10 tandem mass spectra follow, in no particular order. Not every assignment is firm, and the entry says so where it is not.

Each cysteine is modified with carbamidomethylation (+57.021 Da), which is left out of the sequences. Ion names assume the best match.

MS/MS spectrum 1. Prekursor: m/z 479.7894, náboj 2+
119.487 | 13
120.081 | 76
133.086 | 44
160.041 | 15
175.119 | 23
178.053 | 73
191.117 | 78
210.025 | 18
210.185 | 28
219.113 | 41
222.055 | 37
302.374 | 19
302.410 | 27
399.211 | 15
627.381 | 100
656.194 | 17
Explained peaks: 175.119 is y1, 627.381 is y5, 219.113 is b2, 191.117 is a2, 120.081 is imm(F)
Leading candidate: AFLPLLER
Match probability: 65%
Close rivals: something unlisted, probability 35%

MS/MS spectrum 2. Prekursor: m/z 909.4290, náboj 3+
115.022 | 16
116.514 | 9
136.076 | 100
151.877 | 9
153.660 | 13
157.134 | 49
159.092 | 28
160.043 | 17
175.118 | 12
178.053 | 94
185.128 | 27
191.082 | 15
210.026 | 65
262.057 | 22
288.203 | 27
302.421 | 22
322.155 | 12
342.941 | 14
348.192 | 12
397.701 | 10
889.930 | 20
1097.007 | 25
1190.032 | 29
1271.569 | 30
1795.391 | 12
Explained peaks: 175.118 is y1, 288.203 is y2, 1097.007 is y19++, 1190.032 is y20++, 1271.569 is y21++, 185.128 is b2, 348.192 is b3, 157.134 is a2, 136.076 is imm(Y), 159.092 is imm(W)
Leading candidate: AIYWNDADQGTSYREEEIPAELR
Match probability: 60%
Close rivals: something unlisted, probability 40%

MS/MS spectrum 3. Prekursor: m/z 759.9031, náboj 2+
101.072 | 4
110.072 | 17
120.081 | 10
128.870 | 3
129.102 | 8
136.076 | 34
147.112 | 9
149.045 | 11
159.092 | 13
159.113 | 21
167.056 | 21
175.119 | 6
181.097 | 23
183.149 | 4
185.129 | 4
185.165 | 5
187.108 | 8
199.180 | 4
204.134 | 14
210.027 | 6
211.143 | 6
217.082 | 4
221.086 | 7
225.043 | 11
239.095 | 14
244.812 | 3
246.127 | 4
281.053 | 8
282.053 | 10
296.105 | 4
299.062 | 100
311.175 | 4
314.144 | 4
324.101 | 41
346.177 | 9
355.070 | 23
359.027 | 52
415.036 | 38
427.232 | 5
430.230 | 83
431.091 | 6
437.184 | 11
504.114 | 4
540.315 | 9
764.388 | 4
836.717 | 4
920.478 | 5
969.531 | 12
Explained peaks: 147.112 is y1, 204.134 is y2, 430.230 is y4, 969.531 is y10, 324.101 is b2, 437.184 is b3, 129.102 is y1-H2O, 187.108 is y2-NH3, 296.105 is a2, 314.144 is internal GANA, 136.076 is imm(Y)
Leading candidate: YCIIGANALIPEGK
Match probability: 85%
Close rivals: something unlisted, probability 15%
Elemental formula: C68H111N17O20S | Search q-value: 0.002 | Residues whose order the peaks leave open: Y1-C2, G5-I10, P11-E12

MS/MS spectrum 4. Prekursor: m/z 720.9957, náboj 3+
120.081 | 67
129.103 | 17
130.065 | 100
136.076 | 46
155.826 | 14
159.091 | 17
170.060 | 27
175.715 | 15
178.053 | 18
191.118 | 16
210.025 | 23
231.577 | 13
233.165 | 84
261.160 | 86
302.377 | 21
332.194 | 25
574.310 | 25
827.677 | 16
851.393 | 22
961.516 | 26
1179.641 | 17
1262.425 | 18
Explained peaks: no assignments
Leading candidate: no confident match

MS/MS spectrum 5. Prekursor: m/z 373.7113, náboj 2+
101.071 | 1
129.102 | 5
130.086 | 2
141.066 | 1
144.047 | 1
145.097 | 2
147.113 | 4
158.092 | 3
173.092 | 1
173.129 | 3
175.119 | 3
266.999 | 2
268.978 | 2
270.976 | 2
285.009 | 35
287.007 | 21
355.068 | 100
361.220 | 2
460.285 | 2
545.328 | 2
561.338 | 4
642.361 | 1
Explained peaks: 175.119 is y1, 361.220 is y3, 460.285 is y4, 561.338 is y5, 158.092 is a2
Leading candidate: NATVSVR
Match probability: 85%
Close rivals: something unlisted, probability 15%
Elemental formula: C30H55N11O11 | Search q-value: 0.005 | Residues whose order the peaks leave open: N1-A2, S5-V6

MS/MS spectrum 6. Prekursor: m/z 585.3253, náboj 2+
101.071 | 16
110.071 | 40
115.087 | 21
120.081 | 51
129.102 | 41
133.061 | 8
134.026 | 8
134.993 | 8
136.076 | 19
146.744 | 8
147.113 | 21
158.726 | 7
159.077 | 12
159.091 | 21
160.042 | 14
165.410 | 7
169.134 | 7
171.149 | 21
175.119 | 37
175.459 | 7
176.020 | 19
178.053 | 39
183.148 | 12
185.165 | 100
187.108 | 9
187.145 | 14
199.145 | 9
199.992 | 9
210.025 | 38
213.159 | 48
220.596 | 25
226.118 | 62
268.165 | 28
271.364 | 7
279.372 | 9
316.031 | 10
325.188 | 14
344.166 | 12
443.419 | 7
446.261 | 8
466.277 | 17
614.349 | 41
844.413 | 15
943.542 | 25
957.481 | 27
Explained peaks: 147.113 is y1, 446.261 is y4, 614.349 is y6, 844.413 is y8, 957.481 is y9, 213.159 is b2, 129.102 is y1-H2O, 185.165 is a2
Leading candidate: IVIDDPAEVAK
Match probability: 80%
Close rivals: something unlisted, probability 20%

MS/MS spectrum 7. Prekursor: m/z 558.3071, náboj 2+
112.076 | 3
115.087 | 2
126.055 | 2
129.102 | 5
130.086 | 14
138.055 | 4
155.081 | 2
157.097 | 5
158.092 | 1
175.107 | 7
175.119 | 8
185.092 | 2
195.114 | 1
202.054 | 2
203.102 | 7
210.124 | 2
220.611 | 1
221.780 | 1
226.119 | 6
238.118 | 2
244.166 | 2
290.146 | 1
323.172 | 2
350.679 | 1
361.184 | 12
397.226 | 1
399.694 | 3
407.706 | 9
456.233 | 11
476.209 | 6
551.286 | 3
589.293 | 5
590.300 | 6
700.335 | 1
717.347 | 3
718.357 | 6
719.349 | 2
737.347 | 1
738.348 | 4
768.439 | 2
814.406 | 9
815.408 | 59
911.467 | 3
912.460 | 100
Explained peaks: no assignments
Leading candidate: not identified

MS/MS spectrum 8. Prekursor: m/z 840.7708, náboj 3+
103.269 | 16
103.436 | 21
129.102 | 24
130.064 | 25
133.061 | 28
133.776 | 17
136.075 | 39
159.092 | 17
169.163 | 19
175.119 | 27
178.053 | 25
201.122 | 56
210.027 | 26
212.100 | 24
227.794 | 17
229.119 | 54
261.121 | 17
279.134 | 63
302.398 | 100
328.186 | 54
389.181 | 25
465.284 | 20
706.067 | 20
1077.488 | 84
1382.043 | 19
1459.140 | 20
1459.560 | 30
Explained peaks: no assignments
Leading candidate: unidentified

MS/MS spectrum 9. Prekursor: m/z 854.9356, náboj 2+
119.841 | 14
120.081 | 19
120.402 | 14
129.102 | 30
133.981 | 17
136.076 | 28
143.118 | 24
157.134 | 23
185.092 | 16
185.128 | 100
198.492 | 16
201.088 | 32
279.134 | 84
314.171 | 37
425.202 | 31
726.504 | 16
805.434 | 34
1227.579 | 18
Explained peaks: 425.202 is y3, 805.434 is y7, 185.128 is b2, 314.171 is b3, 129.102 is y1-H2O, 157.134 is a2, 185.092 is internal PS, 201.088 is internal AE, 120.081 is imm(F), 136.076 is imm(Y)
Leading candidate: LAEAPSFGMPALVYDK
Match probability: 80%
Close rivals: something unlisted, probability 20%

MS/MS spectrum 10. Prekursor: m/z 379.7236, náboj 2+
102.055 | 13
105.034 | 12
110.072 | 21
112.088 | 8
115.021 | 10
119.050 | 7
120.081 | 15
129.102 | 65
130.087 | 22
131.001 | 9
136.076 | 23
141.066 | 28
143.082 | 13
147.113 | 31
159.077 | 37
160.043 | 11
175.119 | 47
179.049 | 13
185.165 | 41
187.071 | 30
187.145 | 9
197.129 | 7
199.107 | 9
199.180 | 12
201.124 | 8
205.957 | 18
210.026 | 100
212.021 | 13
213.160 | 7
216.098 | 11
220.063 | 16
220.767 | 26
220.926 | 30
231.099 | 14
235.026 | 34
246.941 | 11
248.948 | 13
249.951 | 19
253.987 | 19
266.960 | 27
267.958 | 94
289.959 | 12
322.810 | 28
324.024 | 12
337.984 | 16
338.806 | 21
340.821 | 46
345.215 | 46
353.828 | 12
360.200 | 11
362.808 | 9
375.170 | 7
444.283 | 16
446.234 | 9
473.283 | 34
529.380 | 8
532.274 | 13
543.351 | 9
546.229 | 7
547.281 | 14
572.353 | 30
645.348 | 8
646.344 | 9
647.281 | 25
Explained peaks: 147.113 is y1, 345.215 is y3, 444.283 is y4, 543.351 is y5, 216.098 is b2, 129.102 is y1-H2O, 130.087 is y1-NH3
Leading candidate: NTVVPTK
Match probability: 65%
Close rivals: something unlisted, probability 35%

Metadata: Proteins were subjected to digestion with trypsin. What were the spectra measured on? Orbitrap Fusion. Fragment m/z values are singly charged equivalents where a charge could be assigned, and as recorded otherwise.